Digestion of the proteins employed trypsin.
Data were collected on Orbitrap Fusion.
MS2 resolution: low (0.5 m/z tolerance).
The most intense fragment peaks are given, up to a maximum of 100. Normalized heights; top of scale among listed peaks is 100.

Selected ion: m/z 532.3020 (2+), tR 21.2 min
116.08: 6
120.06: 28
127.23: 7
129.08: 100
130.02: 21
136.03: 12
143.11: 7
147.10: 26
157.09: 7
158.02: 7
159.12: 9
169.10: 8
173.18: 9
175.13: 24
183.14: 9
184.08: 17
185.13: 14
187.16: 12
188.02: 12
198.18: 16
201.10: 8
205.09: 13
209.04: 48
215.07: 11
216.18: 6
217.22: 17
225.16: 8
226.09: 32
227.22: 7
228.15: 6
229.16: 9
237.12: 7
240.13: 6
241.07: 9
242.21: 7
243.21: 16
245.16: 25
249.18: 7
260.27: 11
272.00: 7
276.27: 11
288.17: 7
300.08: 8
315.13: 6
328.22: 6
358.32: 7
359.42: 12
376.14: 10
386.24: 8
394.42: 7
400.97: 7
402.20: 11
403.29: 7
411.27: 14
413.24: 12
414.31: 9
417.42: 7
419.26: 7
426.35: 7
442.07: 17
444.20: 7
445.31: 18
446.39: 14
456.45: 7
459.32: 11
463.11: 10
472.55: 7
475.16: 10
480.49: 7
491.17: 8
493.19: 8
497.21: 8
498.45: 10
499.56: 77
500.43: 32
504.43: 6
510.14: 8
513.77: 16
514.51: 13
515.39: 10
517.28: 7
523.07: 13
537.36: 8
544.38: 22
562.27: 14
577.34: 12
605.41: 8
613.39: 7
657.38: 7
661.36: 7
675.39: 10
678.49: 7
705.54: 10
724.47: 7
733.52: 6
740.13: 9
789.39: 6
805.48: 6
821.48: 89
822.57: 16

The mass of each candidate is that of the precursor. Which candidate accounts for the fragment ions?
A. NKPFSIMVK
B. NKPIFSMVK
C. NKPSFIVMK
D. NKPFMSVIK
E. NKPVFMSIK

D, sequence NKPFMSVIK. Matched b and y ions per candidate: 9 for A, 8 for B, 8 for C, 12 for D and 10 for E.

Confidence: 99%
Annotation: 120.06 is immonium F, 129.08 is y(1)-H2O, 147.10 is y(1), 225.16 is b(2)-H2O, 226.09 is b(2)-NH3, 243.21 is b(2), 260.27 is y(2), 359.42 is y(3), 411.27 is y(7)^2+, 577.34 is y(5), 705.54 is b(6), 724.47 is y(6), 821.48 is y(7), 822.57 is y(7) iso1